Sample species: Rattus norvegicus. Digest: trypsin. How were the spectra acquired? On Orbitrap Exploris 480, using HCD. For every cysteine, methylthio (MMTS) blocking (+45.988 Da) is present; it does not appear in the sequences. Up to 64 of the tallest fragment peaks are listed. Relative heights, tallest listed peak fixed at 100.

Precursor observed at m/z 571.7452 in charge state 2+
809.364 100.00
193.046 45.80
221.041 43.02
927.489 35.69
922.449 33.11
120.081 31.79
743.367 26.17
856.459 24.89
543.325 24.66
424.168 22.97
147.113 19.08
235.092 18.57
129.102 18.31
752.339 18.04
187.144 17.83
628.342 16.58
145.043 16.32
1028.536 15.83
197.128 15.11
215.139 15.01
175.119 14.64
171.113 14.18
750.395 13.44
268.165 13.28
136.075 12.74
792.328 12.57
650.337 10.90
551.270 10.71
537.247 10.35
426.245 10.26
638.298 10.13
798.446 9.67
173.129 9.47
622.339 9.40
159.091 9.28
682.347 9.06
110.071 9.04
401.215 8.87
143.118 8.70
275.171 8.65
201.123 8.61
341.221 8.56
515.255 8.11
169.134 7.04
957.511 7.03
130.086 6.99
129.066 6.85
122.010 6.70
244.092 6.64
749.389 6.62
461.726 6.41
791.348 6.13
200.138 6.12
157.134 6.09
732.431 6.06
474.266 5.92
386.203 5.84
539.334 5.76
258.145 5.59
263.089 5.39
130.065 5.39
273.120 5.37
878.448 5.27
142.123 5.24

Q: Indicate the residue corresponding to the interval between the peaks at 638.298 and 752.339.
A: With a residue mass of 114.043, asparagine (N) matches the gap of 114.041.

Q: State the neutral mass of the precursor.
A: Take the m/z, subtract 1.00728, multiply what remains by 2, and you get 1141.476 Da.

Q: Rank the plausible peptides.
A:
1) ACIGNTLCQK, 99%

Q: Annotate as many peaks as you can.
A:
147.113 → y1+ +K
275.171 → y2+ +Q
424.168 → y3+ +C
537.247 → y4+ +L
638.298 → y5+ +T
752.339 → y6+ +N
809.364 → y7+ +G
922.449 → y8+ +I
461.726 → y8++
221.041 → b2+ +AC
129.102 → y1-H2O+
130.086 → y1-NH3+
258.145 → y2-NH3+
791.348 → y7-H2O+
193.046 → a2+
273.120 → int. GNT
386.203 → int. IGNT

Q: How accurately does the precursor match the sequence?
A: Since the calculated m/z is 571.7449, the error works out to +0.5 ppm.